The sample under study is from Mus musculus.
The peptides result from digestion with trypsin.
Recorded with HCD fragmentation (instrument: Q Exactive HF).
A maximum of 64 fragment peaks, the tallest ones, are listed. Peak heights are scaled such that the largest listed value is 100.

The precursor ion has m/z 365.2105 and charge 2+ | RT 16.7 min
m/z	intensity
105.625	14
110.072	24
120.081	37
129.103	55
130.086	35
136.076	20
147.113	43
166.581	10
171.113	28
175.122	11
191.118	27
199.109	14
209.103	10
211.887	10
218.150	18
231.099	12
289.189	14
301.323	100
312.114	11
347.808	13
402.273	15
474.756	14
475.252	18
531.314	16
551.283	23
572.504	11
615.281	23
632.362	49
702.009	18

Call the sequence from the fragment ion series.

Precursor: m/z 365.2105; charge: 2+; neutral mass: 728.406 Da.

Series: y; read from: C-terminus; start: water plus a proton (19.018):
y1 147.113: +128.095 = K
y2 218.150: +71.037 = A
y3 289.189: +71.039 = A
y4 402.273: +113.084 = L/I
y5 531.314: +129.041 = E
y6 632.362: +101.048 = T
Difference between MH+ and the last y ion: 97.05 = P

The peptide in the match is PTELAAK, at 728.407 Da by calculation. These steps cannot tell L from I.

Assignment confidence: confident, 99%
Marked peaks: 129.10: y1-H2O | 632.36: y6 | 147.11: y1 | 130.09: y1-NH3 | 171.11: a2 | 218.15: y2 | 531.31: y5 | 402.27: y4 | 289.19: y3 | 199.11: b2